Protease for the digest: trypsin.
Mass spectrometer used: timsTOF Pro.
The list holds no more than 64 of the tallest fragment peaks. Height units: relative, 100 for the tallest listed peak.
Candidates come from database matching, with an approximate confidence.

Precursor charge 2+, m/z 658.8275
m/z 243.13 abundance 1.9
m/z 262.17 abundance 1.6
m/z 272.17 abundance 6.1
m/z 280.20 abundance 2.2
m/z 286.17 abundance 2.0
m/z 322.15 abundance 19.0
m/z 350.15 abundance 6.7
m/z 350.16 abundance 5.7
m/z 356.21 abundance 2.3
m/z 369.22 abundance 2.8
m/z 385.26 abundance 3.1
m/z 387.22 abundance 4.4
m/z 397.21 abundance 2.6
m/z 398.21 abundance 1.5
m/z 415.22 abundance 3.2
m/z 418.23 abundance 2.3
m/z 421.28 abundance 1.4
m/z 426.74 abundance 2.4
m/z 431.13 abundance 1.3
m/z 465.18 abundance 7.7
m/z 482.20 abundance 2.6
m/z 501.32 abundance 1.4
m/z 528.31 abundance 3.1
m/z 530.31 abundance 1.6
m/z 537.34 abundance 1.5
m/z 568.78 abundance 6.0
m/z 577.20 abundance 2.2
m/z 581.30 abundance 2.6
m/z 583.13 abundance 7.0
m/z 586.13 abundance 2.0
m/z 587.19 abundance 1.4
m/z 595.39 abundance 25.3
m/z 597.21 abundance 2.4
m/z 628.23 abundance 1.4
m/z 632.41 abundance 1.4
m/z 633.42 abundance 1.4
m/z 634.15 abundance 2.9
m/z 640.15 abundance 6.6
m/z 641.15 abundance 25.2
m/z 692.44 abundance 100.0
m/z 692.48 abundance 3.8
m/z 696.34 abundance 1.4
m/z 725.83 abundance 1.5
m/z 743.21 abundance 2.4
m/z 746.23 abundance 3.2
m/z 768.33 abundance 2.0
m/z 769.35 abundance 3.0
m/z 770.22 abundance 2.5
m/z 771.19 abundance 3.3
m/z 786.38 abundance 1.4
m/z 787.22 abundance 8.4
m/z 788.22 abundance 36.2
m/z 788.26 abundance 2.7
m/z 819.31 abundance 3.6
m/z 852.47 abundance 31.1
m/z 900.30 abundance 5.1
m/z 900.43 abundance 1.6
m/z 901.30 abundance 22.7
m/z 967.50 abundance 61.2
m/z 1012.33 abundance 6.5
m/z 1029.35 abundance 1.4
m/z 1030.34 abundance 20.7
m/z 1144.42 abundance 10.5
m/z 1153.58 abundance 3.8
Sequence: YWDC[Carbamidomethyl]PPIIPR
How sure: 99%
Competing matches: none
Modified residues: carbamidomethylation on C4
Chemical formula: C62H89N15O15S
Monoisotopic mass: 1315.6383 Da
Mass error: +1.6 ppm
Matched intensity: 54%
Bond coverage: 8 of 9
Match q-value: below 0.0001
Order not shown by the fragments: P9-R10
Ions assigned: y2 (272.17) | a2 (322.15) | b2 (350.15) | y3 (385.26) | y7-NH3(2+) (418.23) | PPII internal (421.28) | y7(2+) (426.74) | b3 (465.18) | y9-NH3(2+) (568.78) | y5 (595.39) | y6 (692.44) | b6 (819.31) | y7 (852.47) | y8 (967.50) | y9 (1153.58)